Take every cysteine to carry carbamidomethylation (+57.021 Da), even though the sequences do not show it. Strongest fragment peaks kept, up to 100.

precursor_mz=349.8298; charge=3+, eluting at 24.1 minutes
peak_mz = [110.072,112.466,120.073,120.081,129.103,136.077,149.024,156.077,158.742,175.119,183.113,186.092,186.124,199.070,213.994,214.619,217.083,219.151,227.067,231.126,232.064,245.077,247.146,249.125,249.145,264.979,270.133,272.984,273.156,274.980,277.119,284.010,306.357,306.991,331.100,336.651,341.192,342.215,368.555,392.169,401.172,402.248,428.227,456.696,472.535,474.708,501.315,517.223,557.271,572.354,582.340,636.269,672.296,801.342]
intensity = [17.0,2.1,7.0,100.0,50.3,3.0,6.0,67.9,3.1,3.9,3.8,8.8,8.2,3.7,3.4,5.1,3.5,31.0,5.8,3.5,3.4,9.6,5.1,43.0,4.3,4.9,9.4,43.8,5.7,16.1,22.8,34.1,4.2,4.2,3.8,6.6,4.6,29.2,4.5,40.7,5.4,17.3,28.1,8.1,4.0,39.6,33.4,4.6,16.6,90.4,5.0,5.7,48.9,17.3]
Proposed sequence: VFEDESGKH (near certain)
Mods: none; Chemical formula: C45H66N12O17; Theoretical neutral mass: 1046.4669 Da; Mass error: +0.6 ppm; Explained intensity: 57%; Bonds covered: 7 of 8; Protein: D-aminoacyl-tRNA deacylase 1 (DTD1, Q8TEA8); Residues: 54-62; Species: Homo sapiens; Measured neutral mass: 1046.468 Da; Order taken from the database: G7-K8
Peak labels: 110.07 [immonium H] | 120.08 [immonium F] | 156.08 [y1] | 186.12 [internal GK] | 199.07 [internal ES-18] | 214.62 [y4(2+)] | 217.08 [internal ES] | 219.15 [a2] | 227.07 [internal ED-18] | 245.08 [internal ED] | 247.15 [b2] | 249.13 [internal FE-28] | 270.13 [y5-18(2+)] | 273.16 [internal SGK] | 277.12 [internal FE] | 336.65 [y6(2+)] | 341.19 [y3] | 392.17 [y7-18(2+)] | 401.17 [y7(2+)] | 428.23 [y4] | 474.71 [y8(2+)] | 557.27 [y5] | 672.30 [y6] | 801.34 [y7]

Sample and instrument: Taxon: Homo sapiens. Fragment ions were generated by HCD.